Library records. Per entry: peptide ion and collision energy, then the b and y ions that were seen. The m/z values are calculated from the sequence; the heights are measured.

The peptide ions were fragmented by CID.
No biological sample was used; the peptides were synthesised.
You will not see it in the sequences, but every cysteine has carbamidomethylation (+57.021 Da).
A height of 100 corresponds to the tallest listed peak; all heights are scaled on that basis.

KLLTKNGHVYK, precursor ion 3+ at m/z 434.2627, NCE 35
147.11	5	y1+
178.14	1	b3++
205.13	1	y3++
228.66	1	b4++
242.19	2	b2+
273.66	1	y4++
302.17	1	y5++
310.18	7	y2+
349.73	5	b6++
355.27	3	b3+
359.19	11	y6++
378.24	2	b7++
409.24	6	y3+
423.24	63	y7++
456.32	4	b4+
473.76	14	y8++
496.31	8	b9++
530.30	38	y9++
546.30	5	y4+
577.84	25	b10++
584.41	5	b5+
586.84	100	y10++
603.32	4	y5+
698.46	1	b6+
717.37	4	y6+
755.48	1	b7+
845.46	1	y7+
946.51	1	y8+

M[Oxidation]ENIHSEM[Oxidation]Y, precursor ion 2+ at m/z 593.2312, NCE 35
182.08	3	y1+
277.09	4	b2+
329.12	12	y2+
391.13	3	b3+
398.17	1	y6++
429.18	5	b7++
458.16	1	y3+
502.69	100	b8++
504.21	6	b4+
519.71	1	y8++
545.19	5	y4+
641.27	8	b5+
682.25	8	y5+
728.30	6	b6+
795.33	3	y6+
857.35	18	b7+
909.38	8	y7+
1004.38	10	b8+
1038.42	1	y8+

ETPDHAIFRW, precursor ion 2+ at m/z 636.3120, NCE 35
205.10	2	y1+
231.10	1	b2+
326.14	1	b6++
328.15	1	b3+
346.70	1	y5++
361.20	6	y2+
415.23	22	y6++
443.18	1	b4+
456.22	1	b8++
472.74	2	y7++
508.27	18	y3+
521.27	100	y8++
534.27	28	b9++
571.79	40	y9++
580.24	3	b5+
621.35	21	y4+
651.27	3	b6+
692.39	19	y5+
764.36	3	b7+
829.45	9	y6+
911.43	4	b8+
944.47	2	y7+
1041.53	11	y8+
1067.53	3	b9+

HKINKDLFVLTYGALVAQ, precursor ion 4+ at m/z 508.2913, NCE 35
147.08	9	y1+
165.10	1	b4+++
190.13	1	b3++
218.11	31	y2+
246.14	1	b6+++
247.15	1	b4++
266.16	1	b2+
283.84	1	b7+++
311.20	1	b5++
317.18	9	y3+
365.88	3	b9+++
379.25	2	b3+
403.58	20	b10+++
425.25	1	b7++
430.27	19	y4+
437.26	46	b11+++
491.61	100	b12+++
493.29	27	b4+
498.78	5	b8++
501.30	12	y5+
534.30	20	b14+++
548.32	12	b9++
558.32	48	y6+
604.86	61	b10++
605.02	61	b16+++
621.38	8	b5+
628.70	48	b17+++
655.39	73	b11++
721.39	20	y7+
736.92	28	b12++
765.43	12	b13++
800.95	33	b14++
822.44	7	y8+
826.46	1	y15++
849.49	8	b7+
857.49	70	b15++
907.02	10	b16++
935.52	1	y9+
942.54	1	b17++
996.56	1	b8+
1095.63	1	b9+
1208.71	1	b10+

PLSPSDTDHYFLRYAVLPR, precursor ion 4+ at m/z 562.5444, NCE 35
175.12	1	y1+
193.13	1	y3++
211.14	44	b2+
272.17	2	y2+
292.18	1	y7+++
298.18	24	b3+
378.90	1	y9+++
385.26	4	y3+
395.23	1	b4+
433.25	2	y10+++
475.71	7	b9++
478.94	47	y11+++
484.32	8	y4+
494.31	7	y8++
510.58	4	b13+++
517.28	7	y12+++
555.36	4	y5+
557.25	1	b10++
564.94	1	b14+++
567.84	11	y9++
588.62	2	b15+++
589.31	8	y14+++
597.29	19	b6+
618.32	28	y15+++
621.64	8	b16+++
630.78	2	b11++
649.37	48	y10++
659.34	3	b17+++
687.32	1	b12++
691.69	2	b18+++
698.34	1	b7+
717.37	100	y18+++
717.90	100	y11++
718.42	45	y6+
765.37	1	b13++
775.42	13	y12++
813.36	8	b8+
825.94	15	y13++
846.90	1	b14++
874.53	4	y7+
882.42	2	b15++
883.45	19	y14++
926.97	34	y15++
931.96	5	b16++
950.42	1	b9+
975.50	15	y16++
987.61	1	y8+
1019.01	1	y17++
1113.48	1	b10+
1260.55	1	b11+

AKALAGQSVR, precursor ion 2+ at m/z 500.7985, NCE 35
175.12	7	y1+
200.14	25	b2+
228.15	6	b5++
271.18	13	b3+
274.19	3	y2+
309.17	3	y6++
361.22	9	y3+
364.21	3	b8++
384.26	22	b4+
401.23	4	y8++
455.30	33	b5+
465.28	18	y9++
489.28	15	y4+
512.32	9	b6+
546.30	66	y5+
617.34	64	y6+
640.38	3	b7+
727.41	7	b8+
730.42	42	y7+
801.46	100	y8+
826.48	7	b9+
929.55	1	y9+

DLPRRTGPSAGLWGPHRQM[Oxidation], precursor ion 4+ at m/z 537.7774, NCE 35
166.05	3	y1+
196.43	1	y4+++
213.46	3	b5+++
225.61	1	y3++
229.12	4	b2+
247.15	1	b6+++
266.15	1	b7+++
294.11	16	y2+
294.14	16	y4++
298.50	2	b8+++
319.69	3	b5++
326.17	3	b3+
327.51	1	b9+++
347.51	1	y8+++
351.19	1	b10+++
366.52	1	y9+++
370.20	2	b11+++
370.21	2	b6++
398.72	3	b7++
407.89	1	b12+++
419.20	1	y11+++
447.25	4	b8++
450.21	25	y3+
451.56	10	y12+++
464.22	18	y7++
469.92	7	b13+++
470.56	7	y13+++
482.27	9	b4+
520.76	6	y8++
521.28	7	b15+++
526.29	8	b10++
549.27	4	y9++
554.80	31	b11++
556.28	7	y15+++
566.97	16	b16+++
584.79	4	y10++
587.27	27	y4+
608.31	4	y16+++
611.34	100	b12++
628.30	4	y11++
638.37	3	b5+
640.66	6	y17+++
661.69	26	b18+++
676.83	14	y12++
678.36	8	y18+++
684.32	40	y5+
704.38	53	b13++
705.34	23	y13++
732.89	64	b14++
739.42	1	b6+
741.35	32	y6+
755.86	2	y14++
781.42	5	b15++
796.44	1	b7+
833.92	1	y15++
849.94	1	b16++
893.50	1	b8+
927.43	3	y7+
960.49	1	y17++
980.53	1	b9+
1040.51	1	y8+
1097.53	1	y9+
1108.59	1	b11+
1221.67	1	b12+
1255.60	1	y11+